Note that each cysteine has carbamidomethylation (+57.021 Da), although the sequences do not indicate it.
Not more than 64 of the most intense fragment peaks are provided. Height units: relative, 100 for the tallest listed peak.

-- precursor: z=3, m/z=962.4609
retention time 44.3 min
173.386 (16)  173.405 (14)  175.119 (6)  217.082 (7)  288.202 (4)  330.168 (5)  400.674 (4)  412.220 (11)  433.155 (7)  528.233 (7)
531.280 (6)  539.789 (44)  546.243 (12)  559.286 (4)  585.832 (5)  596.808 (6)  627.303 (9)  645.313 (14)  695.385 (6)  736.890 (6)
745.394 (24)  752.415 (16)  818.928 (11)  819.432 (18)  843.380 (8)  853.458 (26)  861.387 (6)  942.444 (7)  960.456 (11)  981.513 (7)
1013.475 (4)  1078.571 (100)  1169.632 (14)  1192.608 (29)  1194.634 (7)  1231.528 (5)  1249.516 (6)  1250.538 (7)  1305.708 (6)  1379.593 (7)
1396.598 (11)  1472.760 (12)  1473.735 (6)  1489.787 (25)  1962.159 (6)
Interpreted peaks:
ion	m/z
y1	175.12
b2	217.08
y2	288.20
TDL internal	330.17
PSLN internal	412.22
b4	433.16
b5-H2O	528.23
y9-NH3^2+	531.28
y9^2+	539.79
b5	546.24
y10^2+	596.81
b6-H2O	627.30
b6	645.31
y5	695.39
y13-NH3^2+	736.89
y13^2+	745.39
y6	752.42
y14^2+	818.93
y14^2+ iso1	819.43
b8-H2O	843.38
y7	853.46
b8	861.39
b9-H2O	942.44
b9	960.46
y8	981.51
y9	1078.57
y10	1192.61
b11-H2O	1231.53
b11	1249.52
y11	1305.71
b12	1396.60
y13-NH3	1472.76
y13	1489.79
Possible sequences: {"SETDLVSEVCEFPSLNPQTGPFYIR": "99%"}
Calculated monoisotopic mass: 2884.3589 Da
Error: +0.7 ppm
Intensity explained: 84%
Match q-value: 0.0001
Protein match: Acetamidase/formamidase family protein (FEAC_17800, A0A0D8FTY4)
Order not shown by the fragments: S1-E2, T3-D4, S7-E8, C10-E11, P13-S14, P21-Y23

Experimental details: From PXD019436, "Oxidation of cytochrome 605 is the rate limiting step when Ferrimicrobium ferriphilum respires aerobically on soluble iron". Sampled organism(s): Ferrimicrobium acidiphilum DSM 19497. Peptides were produced with trypsin as the protease. MS/MS on Orbitrap Fusion, fragmentation by HCD.